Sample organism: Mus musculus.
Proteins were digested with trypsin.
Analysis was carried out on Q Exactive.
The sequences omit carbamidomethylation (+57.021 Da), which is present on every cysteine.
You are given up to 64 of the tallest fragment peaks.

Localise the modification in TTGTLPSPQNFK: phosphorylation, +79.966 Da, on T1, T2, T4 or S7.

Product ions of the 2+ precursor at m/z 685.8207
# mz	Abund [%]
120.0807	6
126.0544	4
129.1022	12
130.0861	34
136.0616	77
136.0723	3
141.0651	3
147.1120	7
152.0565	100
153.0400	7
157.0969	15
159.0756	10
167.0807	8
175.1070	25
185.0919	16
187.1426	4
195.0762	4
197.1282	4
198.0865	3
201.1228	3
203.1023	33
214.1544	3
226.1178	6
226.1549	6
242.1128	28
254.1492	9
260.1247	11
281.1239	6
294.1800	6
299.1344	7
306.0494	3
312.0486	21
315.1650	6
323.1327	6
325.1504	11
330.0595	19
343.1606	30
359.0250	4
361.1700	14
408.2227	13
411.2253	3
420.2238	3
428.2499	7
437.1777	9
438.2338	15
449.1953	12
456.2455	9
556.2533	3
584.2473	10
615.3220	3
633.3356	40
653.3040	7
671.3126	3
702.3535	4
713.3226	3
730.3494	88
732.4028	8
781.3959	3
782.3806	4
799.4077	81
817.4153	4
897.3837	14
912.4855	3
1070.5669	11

Modification at S7 explains b4 at 361.1700, y7(2+) at 449.1953 and y7 at 897.3837; modification at T4 does not. Localization to S7 is in line with b2 at 203.1023, b4 at 361.1700 and y7 at 897.3837; localization to T2 is not. The ions b2 at 203.1023, b4 at 361.1700 and y7 at 897.3837 fit S7 and not T1. The site is S7, and the peptide is written TTGTLPS(ph)PQNFK.

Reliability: confident, 99%
Ions assigned: y7-H3PO4 = 799.41; y5 = 633.34; y1-NH3 = 130.09; b2 = 203.10; b4-H2O = 343.16; b3-H2O = 242.11; a2 = 175.11; b2-H2O = 185.09; b4 = 361.17; y7 = 897.38; y3 = 408.22; y7(2+) = 449.20; y1-H2O = 129.10; y10-H3PO4 = 1070.57; b3 = 260.12; internal-TG = 159.08; b5-H2O = 456.25; y1 = 147.11; internal-PQ = 226.12; y2 = 294.18; Imm-F = 120.08; y6-H3PO4 = 702.35; internal-TG-H2O = 141.07; y8-H3PO4 = 912.49